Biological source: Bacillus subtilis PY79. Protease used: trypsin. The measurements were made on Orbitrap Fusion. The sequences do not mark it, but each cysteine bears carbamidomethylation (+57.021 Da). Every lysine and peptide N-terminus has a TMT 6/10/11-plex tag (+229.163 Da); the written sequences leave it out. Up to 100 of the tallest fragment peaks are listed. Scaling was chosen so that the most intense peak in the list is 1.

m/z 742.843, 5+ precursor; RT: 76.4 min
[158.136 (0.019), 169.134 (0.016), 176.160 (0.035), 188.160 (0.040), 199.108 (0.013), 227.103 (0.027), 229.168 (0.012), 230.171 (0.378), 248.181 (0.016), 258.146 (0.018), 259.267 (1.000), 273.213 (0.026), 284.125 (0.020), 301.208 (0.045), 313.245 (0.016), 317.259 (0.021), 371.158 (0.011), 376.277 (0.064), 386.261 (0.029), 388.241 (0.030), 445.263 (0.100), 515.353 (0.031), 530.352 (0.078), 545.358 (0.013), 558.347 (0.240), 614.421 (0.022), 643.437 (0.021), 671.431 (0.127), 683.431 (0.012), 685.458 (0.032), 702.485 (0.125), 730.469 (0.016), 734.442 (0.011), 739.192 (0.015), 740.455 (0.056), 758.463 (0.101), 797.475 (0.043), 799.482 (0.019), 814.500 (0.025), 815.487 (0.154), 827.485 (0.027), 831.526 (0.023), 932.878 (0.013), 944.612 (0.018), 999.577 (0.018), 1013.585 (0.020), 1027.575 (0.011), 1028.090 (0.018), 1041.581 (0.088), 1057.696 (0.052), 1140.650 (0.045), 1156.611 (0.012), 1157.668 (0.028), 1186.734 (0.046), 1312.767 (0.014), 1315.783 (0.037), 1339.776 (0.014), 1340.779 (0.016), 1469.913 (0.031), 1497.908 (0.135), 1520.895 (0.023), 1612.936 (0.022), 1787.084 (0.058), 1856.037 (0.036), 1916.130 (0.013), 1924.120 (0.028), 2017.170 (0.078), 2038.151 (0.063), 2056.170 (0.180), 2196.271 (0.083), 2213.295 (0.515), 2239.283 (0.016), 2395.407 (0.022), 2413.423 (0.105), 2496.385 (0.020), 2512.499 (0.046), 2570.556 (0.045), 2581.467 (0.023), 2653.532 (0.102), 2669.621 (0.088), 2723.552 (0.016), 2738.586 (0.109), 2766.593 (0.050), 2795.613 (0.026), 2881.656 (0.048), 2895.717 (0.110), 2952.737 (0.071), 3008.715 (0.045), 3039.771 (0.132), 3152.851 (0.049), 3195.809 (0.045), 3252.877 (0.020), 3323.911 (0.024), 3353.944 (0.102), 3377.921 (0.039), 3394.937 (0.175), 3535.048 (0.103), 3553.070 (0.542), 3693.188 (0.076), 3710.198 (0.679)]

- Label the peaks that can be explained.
  376.277 y1 +K
702.485 y4 +AVR
831.526 y5 +E
944.612 y6 +I
1057.696 y7 +L
1186.734 y8 +E
1315.783 y9 +E
1787.084 y11 +NK
1916.130 y12 +E
2017.170 y13 +T
2213.295 y15 +PV
2570.556 y16 +K
2669.621 y17 +V
2895.717 y19 +PE
2952.737 y20 +G
3039.771 y21 +S
3152.851 y22 +L
301.208 b1 +A
388.241 b2 +S
445.263 b3 +G
558.347 b4 +L
671.431 b5 +L
758.463 b6 +S
815.487 b7 +G
1041.581 b9 +PE
1140.650 b10 +V
1497.908 b11 +K
1924.120 b15
2038.151 b16 +N
2395.407 b17 +K
2766.593 b20 +EEL
3008.715 b22 +IE
515.353 y2-17
614.421 y3-17
685.458 y4-17
814.500 y5-17
2196.271 y15-17
740.455 b6-18
797.475 b7-18
273.213 a1
530.352 a4
643.437 a5
730.469 a6
1013.585 a9
1469.913 a11
2738.586 a20
3710.198 p
199.108 PE-28 internal
227.103 PE internal
258.146 SGL internal
284.125 GPE internal
371.158 SGPE internal
683.431 PEVK internal
230.171 whole tag

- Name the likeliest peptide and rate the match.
  ASGLLSGPEVKPVTENKEELIEAVRK (confidence 99%)

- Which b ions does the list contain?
  b1, b2, b3, b4, b5, b6, b7, b9, b10, b11, b15, b16, b17, b20 and b22.

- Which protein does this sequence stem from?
  6-phosphogluconate dehydrogenase, NADP(+)-dependent, decarboxylating (gndA, P80859), residues 299 to 324.